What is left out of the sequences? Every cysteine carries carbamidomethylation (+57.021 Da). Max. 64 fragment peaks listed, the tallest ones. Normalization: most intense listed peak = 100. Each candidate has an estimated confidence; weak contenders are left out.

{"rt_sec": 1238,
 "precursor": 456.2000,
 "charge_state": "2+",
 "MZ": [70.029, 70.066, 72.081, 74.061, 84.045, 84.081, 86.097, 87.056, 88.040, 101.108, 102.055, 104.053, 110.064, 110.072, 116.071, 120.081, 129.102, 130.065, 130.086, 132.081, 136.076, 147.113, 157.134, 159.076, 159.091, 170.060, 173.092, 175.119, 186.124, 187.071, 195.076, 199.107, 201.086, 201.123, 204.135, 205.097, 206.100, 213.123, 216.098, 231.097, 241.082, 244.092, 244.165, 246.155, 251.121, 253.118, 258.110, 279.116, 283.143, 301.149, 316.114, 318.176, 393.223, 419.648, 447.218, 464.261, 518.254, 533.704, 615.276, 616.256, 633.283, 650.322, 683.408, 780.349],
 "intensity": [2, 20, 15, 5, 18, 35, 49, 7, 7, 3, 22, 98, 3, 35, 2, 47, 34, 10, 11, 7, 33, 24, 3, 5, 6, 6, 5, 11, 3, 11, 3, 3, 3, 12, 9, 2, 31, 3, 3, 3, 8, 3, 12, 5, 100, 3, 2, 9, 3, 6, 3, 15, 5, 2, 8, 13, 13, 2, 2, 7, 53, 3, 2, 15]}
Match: MFN[Deamidated]AENGK (almost certain)
PTMs: deamidation on N3; Formula: C38H58N10O14S; Precursor mass error: -0.0 ppm; Cleavages seen: 7 of 7; Protein match: Transaldolase (TALDO1, P37837); Location: 330-337; Observed mass: 910.385 Da; Residues the ladder does not order: none
Fragment annotation:
immonium E-18: 84.05
immonium K-17: 84.08
immonium N: 87.06
immonium K: 101.11
immonium E: 102.06
immonium M: 104.05
immonium F: 120.08
y1-18: 129.10
y1-17: 130.09
y1: 147.11
internal N[Deamidated]A-28: 159.08
internal AE-28: 173.09
y2-18: 186.12
internal N[Deamidated]A: 187.07
internal AE: 201.09
y2: 204.14
internal EN-28: 216.10
internal EN: 244.09
a2: 251.12
b2: 279.12
y3-17: 301.15
internal N[Deamidated]AE: 316.11
y3: 318.18
y4: 447.22
y5: 518.25
y6-18: 615.28
y6-17: 616.26
y6: 633.28
y7: 780.35

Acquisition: Organism(s): Homo sapiens. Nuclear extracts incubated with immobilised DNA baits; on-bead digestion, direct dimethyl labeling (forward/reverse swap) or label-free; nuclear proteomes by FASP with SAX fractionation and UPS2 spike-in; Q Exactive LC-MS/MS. Sample conditions: material: peripheral blood mononuclear cell nuclear extract; treatment: none (nuclear proteome); extract: nuclear extract, FASP digest; method: label-free, SAX fractionation; fraction: SAX pH 6. Proteins were digested with trypsin. Fragmentation | HCD.